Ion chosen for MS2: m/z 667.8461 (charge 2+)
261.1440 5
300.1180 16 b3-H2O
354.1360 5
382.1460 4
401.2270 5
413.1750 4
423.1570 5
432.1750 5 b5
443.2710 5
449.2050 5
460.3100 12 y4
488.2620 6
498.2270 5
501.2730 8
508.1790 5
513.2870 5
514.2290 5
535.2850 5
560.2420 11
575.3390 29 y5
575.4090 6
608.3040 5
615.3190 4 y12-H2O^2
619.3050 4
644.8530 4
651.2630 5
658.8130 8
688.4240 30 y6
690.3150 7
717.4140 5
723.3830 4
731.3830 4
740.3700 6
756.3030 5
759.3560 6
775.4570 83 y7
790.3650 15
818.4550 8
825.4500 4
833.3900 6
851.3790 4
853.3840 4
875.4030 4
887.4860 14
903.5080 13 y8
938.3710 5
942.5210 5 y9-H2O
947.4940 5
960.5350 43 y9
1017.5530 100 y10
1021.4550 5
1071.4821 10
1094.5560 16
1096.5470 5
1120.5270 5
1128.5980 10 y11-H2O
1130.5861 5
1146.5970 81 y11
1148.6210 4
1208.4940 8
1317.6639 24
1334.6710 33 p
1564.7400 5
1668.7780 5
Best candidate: STEGGQSLDSLIK
Assignment confidence: 99%
Mods: none
Calculated mass: 1333.6725 Da
Share of listed intensity explained: 59%
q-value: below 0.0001
Taxon: Homo sapiens
Precursor neutral mass: 1333.678 Da
Stretches of unproven order: S1-T2, S10-K13

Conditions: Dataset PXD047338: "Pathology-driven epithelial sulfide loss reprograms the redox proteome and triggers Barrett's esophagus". Origin (species): Homo sapiens. Conditions of this sample: material: esophageal biopsy. The sample was digested using trypsin. Acquisition instrument: timsTOF Pro 2.